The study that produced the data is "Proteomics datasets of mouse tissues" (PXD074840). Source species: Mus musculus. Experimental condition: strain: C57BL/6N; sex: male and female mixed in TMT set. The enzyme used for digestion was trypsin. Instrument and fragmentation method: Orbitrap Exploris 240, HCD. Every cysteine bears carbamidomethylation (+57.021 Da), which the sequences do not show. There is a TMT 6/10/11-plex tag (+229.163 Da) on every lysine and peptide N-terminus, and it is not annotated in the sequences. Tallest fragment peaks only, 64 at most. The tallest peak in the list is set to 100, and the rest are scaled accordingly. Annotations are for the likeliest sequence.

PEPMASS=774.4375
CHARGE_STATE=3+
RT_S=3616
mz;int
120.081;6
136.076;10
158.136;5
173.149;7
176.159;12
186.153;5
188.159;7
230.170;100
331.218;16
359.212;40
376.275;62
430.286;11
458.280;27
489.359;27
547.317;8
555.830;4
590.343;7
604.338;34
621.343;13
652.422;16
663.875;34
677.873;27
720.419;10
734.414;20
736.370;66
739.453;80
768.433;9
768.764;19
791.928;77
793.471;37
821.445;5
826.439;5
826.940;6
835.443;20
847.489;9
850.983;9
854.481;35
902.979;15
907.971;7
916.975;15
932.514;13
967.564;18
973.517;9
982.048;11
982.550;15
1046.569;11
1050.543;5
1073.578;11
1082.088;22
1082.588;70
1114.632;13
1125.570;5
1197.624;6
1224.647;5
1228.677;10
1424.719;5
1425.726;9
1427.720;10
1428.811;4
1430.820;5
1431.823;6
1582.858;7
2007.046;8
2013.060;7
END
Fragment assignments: 120.081 [imm. F], 136.076 [imm. Y], 230.170 [cleaved tag], 331.218 [a1], 359.212 [b1], 376.275 [y1], 430.286 [a2], 458.280 [b2], 489.359 [y2], 547.317 [b5++], 604.338 [b6++], 621.343 [b3], 652.422 [y3], 677.873 [b7++], 734.414 [b8++], 736.370 [b4], 739.453 [y4], 768.433 [precursor-H2O+++], 768.764 [precursor-NH3+++], 791.928 [b9++], 793.471 [y9++], 826.439 [b10-H2O++], 826.940 [b10-H2O++ 13C], 835.443 [b10++], 850.983 [y10++], 854.481 [y5], 907.971 [b11-H2O++], 916.975 [b11++], 932.514 [y11++], 967.564 [y6], 973.517 [b12++], 982.048 [y12++], 982.550 [y12++ 13C], 1114.632 [y7], 1228.677 [y8], 1582.858 [b9]
Ranked matches:
- EVYDKNFLDSYIK (confidence 0.99)
Modified residues: only the fixed ones; Molecular formula: C100[13C]12H172N19[15N]3O30; Calculated monoisotopic mass: 2320.2923 Da; Precursor mass error: -0.7 ppm; Explained intensity: 74%; Backbone bonds with an ion: 12 of 12